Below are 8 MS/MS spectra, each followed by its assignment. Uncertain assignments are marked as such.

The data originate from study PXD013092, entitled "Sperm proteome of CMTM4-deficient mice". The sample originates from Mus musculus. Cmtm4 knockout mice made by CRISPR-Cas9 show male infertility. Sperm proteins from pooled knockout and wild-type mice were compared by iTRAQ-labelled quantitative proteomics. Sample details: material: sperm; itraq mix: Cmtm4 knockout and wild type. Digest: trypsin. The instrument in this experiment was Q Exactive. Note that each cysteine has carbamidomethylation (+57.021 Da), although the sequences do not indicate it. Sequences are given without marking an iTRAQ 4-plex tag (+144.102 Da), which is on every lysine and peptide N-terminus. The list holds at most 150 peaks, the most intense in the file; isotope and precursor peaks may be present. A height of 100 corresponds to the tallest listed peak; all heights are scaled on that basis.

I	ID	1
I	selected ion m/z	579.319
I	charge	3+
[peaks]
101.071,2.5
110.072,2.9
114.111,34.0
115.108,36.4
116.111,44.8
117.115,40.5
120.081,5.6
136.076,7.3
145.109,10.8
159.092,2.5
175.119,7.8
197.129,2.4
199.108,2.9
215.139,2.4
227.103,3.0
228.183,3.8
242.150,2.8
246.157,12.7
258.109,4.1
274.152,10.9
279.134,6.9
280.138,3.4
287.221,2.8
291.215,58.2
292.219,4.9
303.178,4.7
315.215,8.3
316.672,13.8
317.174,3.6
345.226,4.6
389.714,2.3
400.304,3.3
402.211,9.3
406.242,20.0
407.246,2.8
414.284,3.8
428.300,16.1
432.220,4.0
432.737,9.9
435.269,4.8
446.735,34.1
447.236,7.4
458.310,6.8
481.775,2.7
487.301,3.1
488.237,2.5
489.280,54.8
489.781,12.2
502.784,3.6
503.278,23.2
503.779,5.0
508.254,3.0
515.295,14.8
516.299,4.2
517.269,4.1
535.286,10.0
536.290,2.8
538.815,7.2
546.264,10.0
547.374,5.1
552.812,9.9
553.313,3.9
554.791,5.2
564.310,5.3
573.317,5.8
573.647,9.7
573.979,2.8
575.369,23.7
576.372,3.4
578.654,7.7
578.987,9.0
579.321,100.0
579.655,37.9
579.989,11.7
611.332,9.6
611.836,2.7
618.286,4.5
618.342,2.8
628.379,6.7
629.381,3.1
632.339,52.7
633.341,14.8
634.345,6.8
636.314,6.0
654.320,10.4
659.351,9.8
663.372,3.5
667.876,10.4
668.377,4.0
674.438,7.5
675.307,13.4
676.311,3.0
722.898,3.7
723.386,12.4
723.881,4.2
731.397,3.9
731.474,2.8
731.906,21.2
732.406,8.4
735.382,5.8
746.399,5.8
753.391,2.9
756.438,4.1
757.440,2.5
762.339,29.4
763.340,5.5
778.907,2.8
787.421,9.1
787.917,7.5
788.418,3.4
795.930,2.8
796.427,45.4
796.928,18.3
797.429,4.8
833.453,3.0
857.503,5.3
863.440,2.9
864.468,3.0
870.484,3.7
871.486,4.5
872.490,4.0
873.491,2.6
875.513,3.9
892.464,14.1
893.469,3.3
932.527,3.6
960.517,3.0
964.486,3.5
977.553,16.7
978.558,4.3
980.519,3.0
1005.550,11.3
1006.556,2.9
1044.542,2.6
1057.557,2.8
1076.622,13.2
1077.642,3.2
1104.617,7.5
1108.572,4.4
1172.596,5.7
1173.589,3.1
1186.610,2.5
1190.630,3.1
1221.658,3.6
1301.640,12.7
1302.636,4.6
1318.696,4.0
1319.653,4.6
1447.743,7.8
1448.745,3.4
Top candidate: not identified
Measured neutral mass: 1734.935 Da

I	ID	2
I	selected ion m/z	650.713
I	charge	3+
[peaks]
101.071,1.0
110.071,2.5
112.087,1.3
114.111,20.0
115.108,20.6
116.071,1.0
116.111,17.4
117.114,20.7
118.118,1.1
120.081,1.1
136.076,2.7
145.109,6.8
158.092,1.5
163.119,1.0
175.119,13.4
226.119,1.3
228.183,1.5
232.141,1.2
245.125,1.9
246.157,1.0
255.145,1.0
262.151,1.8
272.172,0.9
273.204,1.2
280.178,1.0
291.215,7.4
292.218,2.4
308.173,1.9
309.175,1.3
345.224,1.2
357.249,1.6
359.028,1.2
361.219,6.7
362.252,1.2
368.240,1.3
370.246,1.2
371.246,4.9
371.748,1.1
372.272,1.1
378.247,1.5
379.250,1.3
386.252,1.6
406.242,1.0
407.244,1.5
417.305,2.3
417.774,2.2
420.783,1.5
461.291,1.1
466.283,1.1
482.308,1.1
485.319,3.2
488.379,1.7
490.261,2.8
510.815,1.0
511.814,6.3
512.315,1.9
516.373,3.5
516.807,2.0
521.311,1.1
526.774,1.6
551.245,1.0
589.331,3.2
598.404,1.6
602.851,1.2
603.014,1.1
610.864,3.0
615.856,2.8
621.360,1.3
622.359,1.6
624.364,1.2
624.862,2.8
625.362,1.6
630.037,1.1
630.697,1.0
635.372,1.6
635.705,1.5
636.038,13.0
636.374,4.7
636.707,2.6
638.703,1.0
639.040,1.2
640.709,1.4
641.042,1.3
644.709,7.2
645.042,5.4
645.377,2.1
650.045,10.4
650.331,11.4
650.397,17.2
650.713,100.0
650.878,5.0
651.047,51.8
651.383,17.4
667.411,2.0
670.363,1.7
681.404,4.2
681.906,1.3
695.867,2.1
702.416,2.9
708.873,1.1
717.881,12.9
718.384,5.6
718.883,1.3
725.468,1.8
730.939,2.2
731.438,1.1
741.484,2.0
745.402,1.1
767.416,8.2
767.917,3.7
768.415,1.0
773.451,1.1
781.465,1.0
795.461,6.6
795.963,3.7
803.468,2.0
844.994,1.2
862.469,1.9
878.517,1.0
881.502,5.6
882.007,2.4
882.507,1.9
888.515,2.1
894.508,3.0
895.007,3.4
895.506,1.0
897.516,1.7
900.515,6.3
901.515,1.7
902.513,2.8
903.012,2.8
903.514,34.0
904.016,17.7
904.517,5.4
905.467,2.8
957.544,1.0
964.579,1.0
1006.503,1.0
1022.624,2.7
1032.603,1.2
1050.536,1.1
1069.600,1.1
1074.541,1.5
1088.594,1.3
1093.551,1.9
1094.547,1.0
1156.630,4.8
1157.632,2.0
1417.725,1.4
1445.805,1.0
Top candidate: no confident match
Measured neutral mass: 1949.117 Da

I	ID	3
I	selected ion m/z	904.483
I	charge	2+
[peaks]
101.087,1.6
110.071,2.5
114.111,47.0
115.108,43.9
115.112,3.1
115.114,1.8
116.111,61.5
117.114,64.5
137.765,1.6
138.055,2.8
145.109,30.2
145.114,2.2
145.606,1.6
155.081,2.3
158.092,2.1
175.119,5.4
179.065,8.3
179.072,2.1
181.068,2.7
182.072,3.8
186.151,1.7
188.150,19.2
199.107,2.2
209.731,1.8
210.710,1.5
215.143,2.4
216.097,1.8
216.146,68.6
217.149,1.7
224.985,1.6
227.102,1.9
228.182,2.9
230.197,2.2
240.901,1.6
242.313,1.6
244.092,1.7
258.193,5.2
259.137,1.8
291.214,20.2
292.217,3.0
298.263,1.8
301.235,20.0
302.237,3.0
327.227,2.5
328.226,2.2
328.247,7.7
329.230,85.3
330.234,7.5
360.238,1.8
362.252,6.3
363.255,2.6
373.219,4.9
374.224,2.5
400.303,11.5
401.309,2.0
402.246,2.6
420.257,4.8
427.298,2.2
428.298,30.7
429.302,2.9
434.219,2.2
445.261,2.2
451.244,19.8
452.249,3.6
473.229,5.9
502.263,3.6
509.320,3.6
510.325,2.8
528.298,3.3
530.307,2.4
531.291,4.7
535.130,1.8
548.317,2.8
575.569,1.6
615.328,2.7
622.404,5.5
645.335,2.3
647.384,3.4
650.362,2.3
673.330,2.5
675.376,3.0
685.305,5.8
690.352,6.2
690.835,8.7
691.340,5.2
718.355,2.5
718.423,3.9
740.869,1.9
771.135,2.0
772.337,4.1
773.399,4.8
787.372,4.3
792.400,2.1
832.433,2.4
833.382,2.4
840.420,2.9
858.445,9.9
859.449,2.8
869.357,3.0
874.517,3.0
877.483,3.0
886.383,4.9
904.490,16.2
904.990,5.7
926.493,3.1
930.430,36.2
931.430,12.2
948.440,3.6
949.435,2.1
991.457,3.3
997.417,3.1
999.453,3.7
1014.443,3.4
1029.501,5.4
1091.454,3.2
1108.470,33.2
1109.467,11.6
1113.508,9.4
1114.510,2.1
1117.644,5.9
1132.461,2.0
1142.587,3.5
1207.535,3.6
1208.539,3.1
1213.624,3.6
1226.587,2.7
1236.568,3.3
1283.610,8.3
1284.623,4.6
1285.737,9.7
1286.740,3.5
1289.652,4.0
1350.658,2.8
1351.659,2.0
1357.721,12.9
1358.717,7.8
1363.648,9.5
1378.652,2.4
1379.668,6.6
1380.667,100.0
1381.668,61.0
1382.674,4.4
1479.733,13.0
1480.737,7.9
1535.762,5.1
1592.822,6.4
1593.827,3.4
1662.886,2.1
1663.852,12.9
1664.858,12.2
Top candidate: AIVPGIVQNSPDCK with a sodium ion in place of a proton (+21.982 Da) (unlocalised)
Match confidence: probable
Protein match: L-lactate dehydrogenase C chain (Ldhc, P00342)
Measured neutral mass: 1806.951 Da
Peak labels:
mz,ion
114.111,tag reporter
115.108,tag reporter
115.112,tag reporter
115.114,tag reporter
116.111,tag reporter
117.114,tag reporter
145.109,cleaved tag
155.081,int(PG)
188.150,a1
216.146,b1
217.149,b1 13C
291.214,y1
292.217,y1 13C
301.235,a2
302.237,a2 13C
329.230,b2
330.234,b2 13C
400.303,a3
401.309,a3 13C
428.298,b3
429.302,b3 13C
434.219,y2-NH3
451.244,y2
452.249,y2 13C
685.305,y4
690.835,y11 2+
691.340,y11 2+ 13C
772.337,y5
869.357,y6-NH3
886.383,y6
997.417,y7-NH3
1014.443,y7
1113.508,y8
1114.510,y8 13C
1226.587,y9
1283.610,y10
1284.623,y10 13C
1357.721,b12
1358.717,b12 13C
1363.648,y11-NH3
1380.667,y11
1381.668,y11 13C
1382.674,y11 13C2
1479.733,y12
1480.737,y12 13C
1592.822,y13
1593.827,y13 13C

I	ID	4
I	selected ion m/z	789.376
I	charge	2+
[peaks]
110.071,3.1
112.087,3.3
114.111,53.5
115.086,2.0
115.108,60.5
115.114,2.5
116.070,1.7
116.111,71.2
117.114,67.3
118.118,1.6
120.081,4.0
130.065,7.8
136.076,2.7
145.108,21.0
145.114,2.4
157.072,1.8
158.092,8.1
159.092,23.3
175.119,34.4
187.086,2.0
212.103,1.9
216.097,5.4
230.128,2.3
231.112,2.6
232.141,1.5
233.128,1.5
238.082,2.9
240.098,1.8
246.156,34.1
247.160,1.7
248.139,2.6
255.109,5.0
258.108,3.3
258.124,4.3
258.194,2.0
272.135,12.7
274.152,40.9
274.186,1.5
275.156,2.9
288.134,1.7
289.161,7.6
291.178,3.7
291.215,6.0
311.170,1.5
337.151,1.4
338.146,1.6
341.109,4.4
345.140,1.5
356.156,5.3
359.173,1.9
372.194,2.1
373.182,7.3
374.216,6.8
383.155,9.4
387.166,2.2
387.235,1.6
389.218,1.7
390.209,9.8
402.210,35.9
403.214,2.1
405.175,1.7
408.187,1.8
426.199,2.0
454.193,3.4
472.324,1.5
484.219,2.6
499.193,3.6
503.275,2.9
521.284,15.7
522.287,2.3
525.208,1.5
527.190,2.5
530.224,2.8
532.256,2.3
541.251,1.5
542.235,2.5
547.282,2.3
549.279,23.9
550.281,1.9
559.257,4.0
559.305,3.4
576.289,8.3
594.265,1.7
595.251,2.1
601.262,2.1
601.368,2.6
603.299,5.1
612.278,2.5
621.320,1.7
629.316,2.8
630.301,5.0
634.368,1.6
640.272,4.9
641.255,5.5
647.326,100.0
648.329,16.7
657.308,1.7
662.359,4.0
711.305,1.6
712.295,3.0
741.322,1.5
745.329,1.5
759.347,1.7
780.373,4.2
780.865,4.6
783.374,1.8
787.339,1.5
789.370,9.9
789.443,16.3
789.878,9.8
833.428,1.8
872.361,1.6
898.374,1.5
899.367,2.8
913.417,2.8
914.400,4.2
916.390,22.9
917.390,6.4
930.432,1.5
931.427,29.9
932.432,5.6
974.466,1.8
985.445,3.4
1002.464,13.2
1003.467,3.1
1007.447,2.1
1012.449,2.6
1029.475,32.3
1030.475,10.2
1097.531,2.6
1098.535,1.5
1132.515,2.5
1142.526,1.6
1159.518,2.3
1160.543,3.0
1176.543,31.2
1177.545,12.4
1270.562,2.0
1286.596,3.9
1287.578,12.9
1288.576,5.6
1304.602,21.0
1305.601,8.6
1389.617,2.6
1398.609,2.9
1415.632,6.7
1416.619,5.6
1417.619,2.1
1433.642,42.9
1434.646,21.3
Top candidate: EQFLD(-h2o)GDAWTNR
Match confidence: uncertain
Lower-ranked matches: EQFLDGD(-h2o)AWTNR, uncertain
Protein match: Calreticulin (Calr, P14211)
Measured neutral mass: 1576.737 Da
Peak labels under the best match:
mz,ion
112.087,immonium R-NH3
114.111,tag reporter
115.108,tag reporter
115.114,tag reporter
116.111,tag reporter
117.114,tag reporter
118.118,tag reporter 13C
120.081,immonium F
145.108,cleaved tag
158.092,y1-NH3
159.092,immonium W
175.119,y1
216.097,int(TN)
230.128,int(AW-CO)
246.156,a1
247.160,a1 13C
258.124,int(AW)
272.135,y2-NH3
274.152,b1
275.156,b1 13C
288.134,int(WT)
289.161,y2
341.109,int(D(-h2o)GDA)
359.173,int(AWT)
373.182,y3-NH3
374.216,a2
383.155,int(LD(-h2o)GD)
389.218,int(QFL)
390.209,y3
402.210,b2
403.214,b2 13C
521.284,a3
522.287,a3 13C
532.256,b3-NH3
549.279,b3
550.281,b3 13C
559.257,y4-NH3
576.289,y4
629.316,y5-H2O
630.301,y5-NH3
634.368,a4
647.326,y5
648.329,y5 13C
662.359,b4
745.329,y6-NH3
780.373,parent-H2O 2+
780.865,parent-NH3 2+
898.374,y8-H2O
899.367,y8-NH3
913.417,b7-H2O
914.400,b7-NH3
916.390,y8
917.390,y8 13C
931.427,b7
932.432,b7 13C
974.466,a8
985.445,b8-NH3
1002.464,b8
1003.467,b8 13C
1012.449,y9-NH3
1029.475,y9
1030.475,y9 13C
1159.518,y10-NH3
1176.543,y10
1177.545,y10 13C
1286.596,y11-H2O
1287.578,y11-NH3
1288.576,y11-NH3 13C
1304.602,y11
1305.601,y11 13C

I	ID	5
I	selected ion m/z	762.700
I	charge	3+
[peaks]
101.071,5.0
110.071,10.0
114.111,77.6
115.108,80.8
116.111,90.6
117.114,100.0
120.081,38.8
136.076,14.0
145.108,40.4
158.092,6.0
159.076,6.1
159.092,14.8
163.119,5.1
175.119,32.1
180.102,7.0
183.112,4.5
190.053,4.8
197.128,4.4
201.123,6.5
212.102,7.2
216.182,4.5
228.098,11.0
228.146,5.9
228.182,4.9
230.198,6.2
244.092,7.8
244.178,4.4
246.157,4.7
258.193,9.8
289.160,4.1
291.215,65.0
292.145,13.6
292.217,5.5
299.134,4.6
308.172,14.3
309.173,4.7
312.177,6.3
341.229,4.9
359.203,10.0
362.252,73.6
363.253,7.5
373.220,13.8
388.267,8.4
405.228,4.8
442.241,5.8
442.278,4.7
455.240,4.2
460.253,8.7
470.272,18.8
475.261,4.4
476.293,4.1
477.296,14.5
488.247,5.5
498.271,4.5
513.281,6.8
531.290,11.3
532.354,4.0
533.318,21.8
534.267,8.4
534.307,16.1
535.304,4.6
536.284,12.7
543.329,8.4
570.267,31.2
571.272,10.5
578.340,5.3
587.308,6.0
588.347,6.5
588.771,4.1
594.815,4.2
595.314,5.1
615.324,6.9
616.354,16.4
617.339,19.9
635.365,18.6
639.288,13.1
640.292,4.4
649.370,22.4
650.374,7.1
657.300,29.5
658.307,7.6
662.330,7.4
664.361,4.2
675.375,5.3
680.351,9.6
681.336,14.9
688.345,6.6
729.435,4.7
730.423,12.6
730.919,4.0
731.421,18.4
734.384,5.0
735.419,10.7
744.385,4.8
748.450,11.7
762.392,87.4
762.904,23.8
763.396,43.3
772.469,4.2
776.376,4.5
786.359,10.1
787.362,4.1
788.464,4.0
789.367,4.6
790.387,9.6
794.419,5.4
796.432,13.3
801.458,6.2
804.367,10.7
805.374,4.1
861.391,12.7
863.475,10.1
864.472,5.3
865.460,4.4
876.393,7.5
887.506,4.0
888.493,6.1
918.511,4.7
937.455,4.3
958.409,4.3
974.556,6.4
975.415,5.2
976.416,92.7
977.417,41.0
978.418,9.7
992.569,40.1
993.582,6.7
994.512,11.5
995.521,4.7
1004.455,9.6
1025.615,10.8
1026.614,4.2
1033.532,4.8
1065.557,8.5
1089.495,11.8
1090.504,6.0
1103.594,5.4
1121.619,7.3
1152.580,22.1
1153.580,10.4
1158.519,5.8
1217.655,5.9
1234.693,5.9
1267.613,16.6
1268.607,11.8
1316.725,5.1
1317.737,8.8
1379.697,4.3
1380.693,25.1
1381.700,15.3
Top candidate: YFDSFGDLSSASAIM(ox)GN(deam)AK
Match confidence: secure
Matched intensity: 49%
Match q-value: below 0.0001
Measured neutral mass: 2285.078 Da
Stretches of unproven order: S9-S12, M15-N17
Peak labels:
mz,ion
114.111,tag reporter
115.108,tag reporter
116.111,tag reporter
117.114,tag reporter
120.081,immonium F
136.076,immonium Y
145.108,cleaved tag
244.092,int(GN(deam)A)
291.215,y1
292.217,y1 13C
308.172,b1
309.173,b1 13C
362.252,y2
363.253,y2 13C
455.240,b2
460.253,y3-NH3
570.267,b3
571.272,b3 13C
617.339,y5-CH4SO
639.288,b4-H2O
640.292,b4-H2O 13C
657.300,b4
658.307,b4 13C
681.336,y5
730.423,y6-CH4SO
776.376,a5
786.359,b5-H2O
787.362,b5-H2O 13C
794.419,y6
801.458,y7-CH4SO
804.367,b5
805.374,b5 13C
861.391,b6
865.460,y7
888.493,y8-CH4SO
958.409,b7-H2O
976.416,b7
977.417,b7 13C
978.418,b7 13C2
1089.495,b8
1090.504,b8 13C
1158.519,b9-H2O

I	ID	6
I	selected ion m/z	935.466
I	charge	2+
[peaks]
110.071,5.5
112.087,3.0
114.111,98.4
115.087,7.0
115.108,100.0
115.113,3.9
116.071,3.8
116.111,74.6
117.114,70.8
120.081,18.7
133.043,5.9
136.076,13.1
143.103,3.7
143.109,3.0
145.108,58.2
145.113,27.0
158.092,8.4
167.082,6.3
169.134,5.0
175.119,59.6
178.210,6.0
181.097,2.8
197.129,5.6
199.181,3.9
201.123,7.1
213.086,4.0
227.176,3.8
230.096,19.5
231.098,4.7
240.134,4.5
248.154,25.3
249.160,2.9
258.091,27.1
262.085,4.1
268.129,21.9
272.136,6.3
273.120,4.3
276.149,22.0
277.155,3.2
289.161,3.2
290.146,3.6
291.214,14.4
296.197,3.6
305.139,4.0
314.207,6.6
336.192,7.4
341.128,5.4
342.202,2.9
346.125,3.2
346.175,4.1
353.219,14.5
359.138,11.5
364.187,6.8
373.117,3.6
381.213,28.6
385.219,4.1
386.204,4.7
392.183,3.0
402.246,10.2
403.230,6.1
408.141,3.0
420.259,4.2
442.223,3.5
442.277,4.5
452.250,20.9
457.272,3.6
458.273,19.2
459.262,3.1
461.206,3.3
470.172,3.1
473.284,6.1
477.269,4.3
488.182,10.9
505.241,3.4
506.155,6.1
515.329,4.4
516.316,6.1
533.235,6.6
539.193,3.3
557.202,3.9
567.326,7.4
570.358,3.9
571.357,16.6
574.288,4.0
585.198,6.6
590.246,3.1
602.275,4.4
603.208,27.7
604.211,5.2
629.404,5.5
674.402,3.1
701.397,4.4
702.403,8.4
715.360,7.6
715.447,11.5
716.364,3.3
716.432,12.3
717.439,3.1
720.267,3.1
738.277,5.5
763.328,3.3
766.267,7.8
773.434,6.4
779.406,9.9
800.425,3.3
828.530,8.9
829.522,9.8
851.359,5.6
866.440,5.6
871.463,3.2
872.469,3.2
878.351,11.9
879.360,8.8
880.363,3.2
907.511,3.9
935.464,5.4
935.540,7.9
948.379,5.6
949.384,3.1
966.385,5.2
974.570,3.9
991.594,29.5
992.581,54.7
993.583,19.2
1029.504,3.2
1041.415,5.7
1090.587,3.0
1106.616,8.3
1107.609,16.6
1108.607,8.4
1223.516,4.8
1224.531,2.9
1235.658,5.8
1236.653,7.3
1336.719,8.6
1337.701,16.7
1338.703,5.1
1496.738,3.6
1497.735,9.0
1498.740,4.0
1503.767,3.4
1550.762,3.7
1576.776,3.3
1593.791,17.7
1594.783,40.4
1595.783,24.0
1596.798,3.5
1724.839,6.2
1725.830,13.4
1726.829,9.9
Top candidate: MPCTEDYLSLILN(deam)R
Match confidence: secure
Matched intensity: 60%
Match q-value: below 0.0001
Protein match: Albumin (ALB, P02769)
Measured neutral mass: 1868.917 Da
Stretches of unproven order: none
Peak labels:
mz,ion
112.087,immonium R-NH3
114.111,tag reporter
115.108,tag reporter
115.113,tag reporter
116.111,tag reporter
117.114,tag reporter
133.043,immonium C(cam)
136.076,immonium Y
145.108,cleaved tag
158.092,y1-NH3
175.119,y1
248.154,a1
249.160,a1 13C
272.136,y2-H2O
273.120,y2-NH3
276.149,b1
277.155,b1 13C
290.146,y2
296.197,int(LSL-H2O)
314.207,int(LSL)
341.128,int(PCT-H2O)
342.202,int(ILN(deam))
346.125,int(TED)
346.175,int(YLS-H2O)
359.138,int(PCT)
364.187,int(YLS)
385.219,y3-H2O
386.204,y3-NH3
392.183,int(DYL)
403.230,y3
408.141,int(EDY)
477.269,int(YLSL)
488.182,int(PCTE)
505.241,a3
506.155,int(CTED)
516.316,y4
533.235,b3
603.208,int(PCTED)
604.211,int(PCTED) 13C
629.404,y5
716.432,y6
717.439,y6 13C
763.328,b5
829.522,y7
878.351,b6
879.360,b6 13C
880.363,b6 13C2
935.464,parent 2+
974.570,y8-H2O
992.581,y8
993.583,y8 13C
1041.415,b7
1090.587,y9-NH3
1107.609,y9
1108.607,y9 13C
1223.516,b9-H2O
1236.653,y10
1337.701,y11
1338.703,y11 13C
1497.735,y12
1498.740,y12 13C
1576.776,y13-H2O
1594.783,y13
1595.783,y13 13C
1596.798,y13 13C2

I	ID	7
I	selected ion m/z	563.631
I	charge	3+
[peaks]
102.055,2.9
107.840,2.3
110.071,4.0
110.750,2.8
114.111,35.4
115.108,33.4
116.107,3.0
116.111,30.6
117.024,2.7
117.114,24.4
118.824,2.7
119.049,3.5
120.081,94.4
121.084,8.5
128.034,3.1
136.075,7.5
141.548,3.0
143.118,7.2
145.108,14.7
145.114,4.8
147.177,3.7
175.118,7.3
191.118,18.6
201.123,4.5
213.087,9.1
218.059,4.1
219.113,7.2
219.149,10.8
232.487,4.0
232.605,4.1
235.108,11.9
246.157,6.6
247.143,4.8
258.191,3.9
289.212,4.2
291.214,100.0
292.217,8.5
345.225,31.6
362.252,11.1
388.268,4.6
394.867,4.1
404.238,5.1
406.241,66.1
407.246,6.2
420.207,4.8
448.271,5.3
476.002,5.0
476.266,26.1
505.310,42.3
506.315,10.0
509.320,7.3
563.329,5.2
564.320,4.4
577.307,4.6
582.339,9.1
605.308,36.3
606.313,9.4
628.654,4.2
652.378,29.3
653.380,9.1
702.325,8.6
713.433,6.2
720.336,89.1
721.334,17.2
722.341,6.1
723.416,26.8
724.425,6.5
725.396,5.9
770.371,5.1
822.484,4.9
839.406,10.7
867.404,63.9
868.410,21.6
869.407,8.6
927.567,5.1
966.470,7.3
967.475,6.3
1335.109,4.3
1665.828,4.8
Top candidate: TVMEN(deam)FVAFVDK
Match confidence: secure
Matched intensity: 83%
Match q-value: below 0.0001
Protein match: Albumin (ALB, P02769)
Measured neutral mass: 1687.871 Da
Stretches of unproven order: none
Peak labels:
mz,ion
102.055,immonium E
114.111,tag reporter
115.108,tag reporter
116.107,tag reporter
116.111,tag reporter
117.114,tag reporter
120.081,immonium F
121.084,immonium F 13C
145.108,cleaved tag
191.118,int(AF-CO)
219.113,int(AF)
219.149,int(FV-CO)
246.157,b1
247.143,int(FV)
291.214,y1
292.217,y1 13C
345.225,b2
406.241,y2
407.246,y2 13C
448.271,a3
476.266,b3
505.310,y3
506.315,y3 13C
605.308,b4
606.313,b4 13C
652.378,y4
653.380,y4 13C
702.325,b5-H2O
720.336,b5
721.334,b5 13C
722.341,b5 13C2
723.416,y5
724.425,y5 13C
822.484,y6
839.406,a6
867.404,b6
868.410,b6 13C
869.407,b6 13C2
966.470,b7
967.475,b7 13C

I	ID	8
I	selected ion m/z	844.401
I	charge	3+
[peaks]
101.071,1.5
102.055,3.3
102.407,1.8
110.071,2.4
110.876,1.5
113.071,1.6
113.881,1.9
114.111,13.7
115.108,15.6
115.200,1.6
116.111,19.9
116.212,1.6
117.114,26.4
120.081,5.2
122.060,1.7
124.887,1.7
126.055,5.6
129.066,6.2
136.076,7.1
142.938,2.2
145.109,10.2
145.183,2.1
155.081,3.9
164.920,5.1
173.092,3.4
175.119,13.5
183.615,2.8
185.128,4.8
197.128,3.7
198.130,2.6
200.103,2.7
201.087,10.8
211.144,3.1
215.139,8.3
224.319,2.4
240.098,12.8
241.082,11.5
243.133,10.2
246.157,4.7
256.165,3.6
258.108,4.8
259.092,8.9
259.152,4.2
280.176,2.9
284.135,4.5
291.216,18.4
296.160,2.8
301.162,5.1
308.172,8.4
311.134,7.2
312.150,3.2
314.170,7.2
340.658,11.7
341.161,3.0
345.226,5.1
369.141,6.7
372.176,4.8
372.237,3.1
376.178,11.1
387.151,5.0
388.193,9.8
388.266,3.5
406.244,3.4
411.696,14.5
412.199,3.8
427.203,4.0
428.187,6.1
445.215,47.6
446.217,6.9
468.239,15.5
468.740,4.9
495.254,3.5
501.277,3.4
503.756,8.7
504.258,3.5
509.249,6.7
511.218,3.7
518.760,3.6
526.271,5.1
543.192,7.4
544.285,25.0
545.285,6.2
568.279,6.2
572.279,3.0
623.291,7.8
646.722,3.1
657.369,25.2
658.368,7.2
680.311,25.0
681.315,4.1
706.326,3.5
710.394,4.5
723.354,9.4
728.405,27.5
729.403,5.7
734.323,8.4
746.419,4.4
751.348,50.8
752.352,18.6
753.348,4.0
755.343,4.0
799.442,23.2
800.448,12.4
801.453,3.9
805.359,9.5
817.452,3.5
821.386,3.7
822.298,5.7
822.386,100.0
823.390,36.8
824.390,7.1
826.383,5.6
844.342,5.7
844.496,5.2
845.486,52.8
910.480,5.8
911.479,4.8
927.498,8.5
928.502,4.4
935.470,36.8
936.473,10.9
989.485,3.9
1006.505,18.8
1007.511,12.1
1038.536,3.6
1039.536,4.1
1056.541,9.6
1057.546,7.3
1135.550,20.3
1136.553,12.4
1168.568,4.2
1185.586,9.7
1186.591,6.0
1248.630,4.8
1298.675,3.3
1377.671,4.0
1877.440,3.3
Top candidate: YSNNGAALAELEEQAALVGSGS(ph)R
Match confidence: probable
Lower-ranked matches: YSNNGAALAELEEQAALVGS(ph)GSR, outside chance
Matched intensity: 72%
Protein match: A-kinase anchor protein 4 (Akap4, Q60662)
Measured neutral mass: 2530.181 Da
Stretches of unproven order: S2-N3, E13-A15, L17-V18, G19-S22
Peak labels under the best match:
mz,ion
101.071,immonium Q
102.055,immonium E
114.111,tag reporter
115.108,tag reporter
116.111,tag reporter
117.114,tag reporter
129.066,int(GA)
136.076,immonium Y
145.109,cleaved tag
173.092,int(AE-CO)
175.119,y1
185.128,int(AL)
200.103,int(QA)
201.087,int(AE)
215.139,int(EL-CO)
240.098,int(EQ-H2O)
241.082,int(EE-H2O)
243.133,int(EL)
256.165,int(AAL)
258.108,int(EQ)
259.092,int(EE)
280.176,a1
296.160,int(LAE-H2O)
301.162,y3-H3PO4
308.172,b1
314.170,int(LAE)
369.141,int(EEQ-H2O)
372.176,int(ELE)
387.151,int(EEQ)
388.193,y4-H3PO4
445.215,y5-H3PO4
446.217,y5-H3PO4 13C
509.249,b3
543.192,y5
544.285,y6-H3PO4
545.285,y6-H3PO4 13C
623.291,b4
657.369,y7-H3PO4
658.368,y7-H3PO4 13C
680.311,b5
681.315,b5 13C
723.354,a6
728.405,y8-H3PO4
729.403,y8-H3PO4 13C
734.323,b6-NH3
751.348,b6
752.352,b6 13C
755.343,y7
799.442,y9-H3PO4
800.448,y9-H3PO4 13C
801.453,y9-H3PO4 13C2
805.359,b7-NH3
822.386,b7
823.390,b7 13C
824.390,b7 13C2
826.383,y8
927.498,y10-H3PO4
928.502,y10-H3PO4 13C
935.470,b8
936.473,b8 13C
989.485,b9-NH3
1006.505,b9
1007.511,b9 13C
1056.541,y11-H3PO4
1057.546,y11-H3PO4 13C
1135.550,b10
1136.553,b10 13C
1185.586,y12-H3PO4
1186.591,y12-H3PO4 13C
1248.630,b11
1298.675,y13-H3PO4
1377.671,b12